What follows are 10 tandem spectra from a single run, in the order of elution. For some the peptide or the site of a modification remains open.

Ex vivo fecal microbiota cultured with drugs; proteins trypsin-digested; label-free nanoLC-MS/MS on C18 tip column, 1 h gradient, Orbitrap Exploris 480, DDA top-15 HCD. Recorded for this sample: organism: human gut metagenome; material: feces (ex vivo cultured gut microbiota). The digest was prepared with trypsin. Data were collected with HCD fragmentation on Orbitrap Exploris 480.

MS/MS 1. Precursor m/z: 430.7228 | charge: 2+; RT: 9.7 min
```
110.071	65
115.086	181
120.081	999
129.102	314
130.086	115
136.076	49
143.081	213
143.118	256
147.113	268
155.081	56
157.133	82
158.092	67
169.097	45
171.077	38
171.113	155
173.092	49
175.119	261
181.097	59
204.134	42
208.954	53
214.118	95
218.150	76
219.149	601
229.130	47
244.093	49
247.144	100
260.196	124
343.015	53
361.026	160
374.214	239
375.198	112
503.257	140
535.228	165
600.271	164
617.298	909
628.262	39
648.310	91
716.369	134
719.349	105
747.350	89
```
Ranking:
* IGDEVEAK - 80%
Annotation: 129.102 y1-H2O, 130.086 y1-NH3, 143.118 a2, 147.113 y1, 171.113 b2, 218.150 y2, 747.350 y7

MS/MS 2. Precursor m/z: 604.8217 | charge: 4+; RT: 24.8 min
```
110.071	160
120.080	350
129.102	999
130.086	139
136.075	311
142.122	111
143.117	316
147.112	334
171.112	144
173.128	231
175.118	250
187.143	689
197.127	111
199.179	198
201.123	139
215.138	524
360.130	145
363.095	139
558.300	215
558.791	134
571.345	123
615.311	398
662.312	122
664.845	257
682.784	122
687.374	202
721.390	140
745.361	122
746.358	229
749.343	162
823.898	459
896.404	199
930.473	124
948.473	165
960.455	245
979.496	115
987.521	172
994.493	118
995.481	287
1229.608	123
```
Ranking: unidentified

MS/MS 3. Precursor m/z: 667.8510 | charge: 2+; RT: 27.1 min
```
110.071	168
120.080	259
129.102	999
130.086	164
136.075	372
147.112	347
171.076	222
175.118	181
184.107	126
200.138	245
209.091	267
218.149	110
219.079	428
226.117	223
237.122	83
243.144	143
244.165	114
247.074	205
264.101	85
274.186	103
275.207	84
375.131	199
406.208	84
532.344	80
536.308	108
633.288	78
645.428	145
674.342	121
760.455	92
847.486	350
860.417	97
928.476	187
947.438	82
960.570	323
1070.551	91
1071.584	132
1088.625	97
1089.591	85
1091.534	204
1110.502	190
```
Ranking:
* NKYTYFAEVAK as its M+1 isotope - 65%
Annotation: 120.080 immonium F, 129.102 y1-H2O, 130.086 y1-NH3, 136.075 immonium Y, 147.112 y1, 200.138 y2-H2O, 218.149 y2, 226.117 b2-NH3, 243.144 b2, 406.208 b3, 928.476 y8, 1091.534 y9

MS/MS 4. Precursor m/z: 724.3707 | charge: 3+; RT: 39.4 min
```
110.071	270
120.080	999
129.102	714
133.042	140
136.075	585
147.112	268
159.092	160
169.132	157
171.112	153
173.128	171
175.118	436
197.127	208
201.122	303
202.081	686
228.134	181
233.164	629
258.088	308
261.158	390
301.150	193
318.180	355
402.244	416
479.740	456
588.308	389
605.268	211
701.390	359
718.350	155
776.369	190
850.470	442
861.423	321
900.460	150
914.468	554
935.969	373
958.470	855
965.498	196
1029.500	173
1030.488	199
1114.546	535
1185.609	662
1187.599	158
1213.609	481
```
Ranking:
* SNVAEALRDTGVPC(+57.02)IADGGIR - 99%
PTMs: carbamidomethylation on C14
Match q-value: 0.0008
Annotation: 133.042 immonium C(cam), 175.118 y1, 202.081 b2, 228.134 int(GGI), 301.150 b3, 402.244 y4, 479.740 y9++, 588.308 y6, 701.390 y7, 861.423 y8, 900.460 y17++, 935.969 y18++, 958.470 y9, 1114.546 b11, 1213.609 b12

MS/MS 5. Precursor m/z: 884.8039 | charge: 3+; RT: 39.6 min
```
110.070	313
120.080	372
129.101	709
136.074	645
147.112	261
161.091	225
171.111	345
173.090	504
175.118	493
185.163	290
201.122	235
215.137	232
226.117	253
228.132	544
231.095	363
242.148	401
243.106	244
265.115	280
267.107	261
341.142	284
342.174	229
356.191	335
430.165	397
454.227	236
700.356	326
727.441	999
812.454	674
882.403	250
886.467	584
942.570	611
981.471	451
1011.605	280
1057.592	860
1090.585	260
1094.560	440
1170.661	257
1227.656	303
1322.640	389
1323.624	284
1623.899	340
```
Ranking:
* LNQAESDGLTPQDLIN(+0.98)SKPISAAIR - 90%
PTMs: deamidation on N16
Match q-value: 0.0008
Annotation: 175.118 y1, 228.132 b2, 341.142 int(PQD), 356.191 b3, 454.227 int(PQDL), 727.441 y7, 812.454 y15++, 942.570 y9, 1057.592 y10, 1623.899 y15

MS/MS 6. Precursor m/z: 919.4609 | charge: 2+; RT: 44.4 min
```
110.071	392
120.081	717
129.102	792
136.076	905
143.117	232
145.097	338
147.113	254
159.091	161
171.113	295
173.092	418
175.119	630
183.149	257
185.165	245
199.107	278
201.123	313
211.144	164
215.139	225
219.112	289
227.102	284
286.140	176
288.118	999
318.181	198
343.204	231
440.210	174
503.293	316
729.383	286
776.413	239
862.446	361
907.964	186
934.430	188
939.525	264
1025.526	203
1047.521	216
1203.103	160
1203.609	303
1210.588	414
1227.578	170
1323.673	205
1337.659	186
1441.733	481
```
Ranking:
* DGLTQIYLMNAN(+0.98)GTGLR - 75%
* DGLTQIYLMN(+0.98)ANGTGLR - 10%
The doubt is over which residue is modified.
Annotation, taking the likeliest candidate: 136.076 immonium Y, 175.119 y1, 286.140 b3, 503.293 y5, 934.430 y9, 1047.521 y10, 1210.588 y11, 1323.673 y12

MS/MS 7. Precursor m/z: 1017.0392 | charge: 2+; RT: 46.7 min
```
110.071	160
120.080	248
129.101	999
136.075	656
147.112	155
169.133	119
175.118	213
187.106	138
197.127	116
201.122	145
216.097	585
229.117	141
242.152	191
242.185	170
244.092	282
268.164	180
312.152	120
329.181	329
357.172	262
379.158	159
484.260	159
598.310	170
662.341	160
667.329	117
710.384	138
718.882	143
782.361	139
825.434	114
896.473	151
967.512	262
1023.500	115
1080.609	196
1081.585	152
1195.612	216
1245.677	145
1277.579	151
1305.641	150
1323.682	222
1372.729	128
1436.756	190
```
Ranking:
* ATLKPEGQAALDQLYSQLS - 75%
Annotation: 136.075 immonium Y, 201.122 y2-H2O, 268.164 b3-H2O, 329.181 y3-H2O, 357.172 int(LDQ), 379.158 int(YSQ), 484.260 b10++, 598.310 b12++, 662.341 b13++, 718.882 b14++, 825.434 b8, 896.473 b9, 967.512 b10, 1080.609 b11, 1195.612 b12, 1305.641 b13-H2O, 1323.682 b13, 1436.756 b14

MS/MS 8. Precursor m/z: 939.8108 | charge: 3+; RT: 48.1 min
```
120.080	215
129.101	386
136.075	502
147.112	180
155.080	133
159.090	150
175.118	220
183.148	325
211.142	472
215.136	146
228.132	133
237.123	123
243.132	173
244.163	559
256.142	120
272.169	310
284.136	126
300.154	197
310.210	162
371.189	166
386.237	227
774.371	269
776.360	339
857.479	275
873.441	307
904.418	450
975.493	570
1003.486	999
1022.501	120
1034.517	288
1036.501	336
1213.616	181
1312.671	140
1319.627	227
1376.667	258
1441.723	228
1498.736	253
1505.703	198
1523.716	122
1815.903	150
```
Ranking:
* RYINNDQVPLVEGPWYVC(+57.02)ELQPK - 99%
PTMs: carbamidomethylation on C18
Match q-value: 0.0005
Annotation: 129.101 y1-H2O, 136.075 immonium Y, 147.112 y1, 155.080 int(GP), 159.090 immonium W, 183.148 int(PL-CO), 211.142 int(PL), 215.136 int(EL-CO), 228.132 int(IN), 243.132 int(EL), 244.163 y2, 256.142 int(PW-CO), 284.136 int(PW), 310.210 int(VPL), 371.189 int(ELQ), 774.371 y6, 776.360 b6, 873.441 y7, 904.418 b7, 975.493 a8, 1003.486 b8, 1022.501 b17++, 1036.501 y8, 1213.616 b10, 1312.671 b11, 1319.627 y10, 1376.667 y11, 1441.723 b12, 1498.736 b13, 1505.703 y12

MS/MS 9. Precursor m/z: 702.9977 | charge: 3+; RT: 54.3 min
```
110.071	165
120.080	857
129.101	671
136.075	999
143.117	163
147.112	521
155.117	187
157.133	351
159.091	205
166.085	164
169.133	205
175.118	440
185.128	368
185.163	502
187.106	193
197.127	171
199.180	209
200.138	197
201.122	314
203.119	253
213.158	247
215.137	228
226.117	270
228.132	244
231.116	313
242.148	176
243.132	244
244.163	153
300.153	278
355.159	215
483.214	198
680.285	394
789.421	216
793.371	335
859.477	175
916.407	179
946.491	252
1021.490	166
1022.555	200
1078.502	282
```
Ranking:
* GAISANSDAEIGDIISEAMDK - 90%
PTMs: none
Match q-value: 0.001
Annotation: 129.101 y1-H2O, 147.112 y1, 242.148 b3, 680.285 y6, 793.371 y7, 1021.490 y9, 1078.502 y10

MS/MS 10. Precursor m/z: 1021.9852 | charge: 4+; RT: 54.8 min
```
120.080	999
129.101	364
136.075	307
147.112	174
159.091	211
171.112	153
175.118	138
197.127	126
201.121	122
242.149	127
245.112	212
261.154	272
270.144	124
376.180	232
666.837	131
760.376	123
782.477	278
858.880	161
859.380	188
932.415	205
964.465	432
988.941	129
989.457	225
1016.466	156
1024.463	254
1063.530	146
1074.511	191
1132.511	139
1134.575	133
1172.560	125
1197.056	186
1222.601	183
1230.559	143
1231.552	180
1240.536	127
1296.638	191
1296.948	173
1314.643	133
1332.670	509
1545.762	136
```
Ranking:
* AADNKKPVNSWTC(+57.02)EDFLAVDESFQPTAVGFAEALN(+0.98)NK - 80%
* AADNKKPVNSWTC(+57.02)EDFLAVDESFQPTAVGFAEALNN(+0.98)K - 10%
The doubt is over which residue is modified.
Annotation, taking the likeliest candidate: 120.080 immonium F, 129.101 y1-H2O, 147.112 y1, 159.091 immonium W, 171.112 int(AV), 197.127 int(PV), 261.154 y2, 270.144 int(PTA), 376.180 y3, 666.837 y13++, 760.376 y7, 858.880 b15++, 859.380 b15++ isotope, 932.415 b16++, 964.465 y9, 1024.463 b18++, 1063.530 y10, 1134.575 y11, 1230.559 b22-H2O++, 1314.643 y13-H2O, 1332.670 y13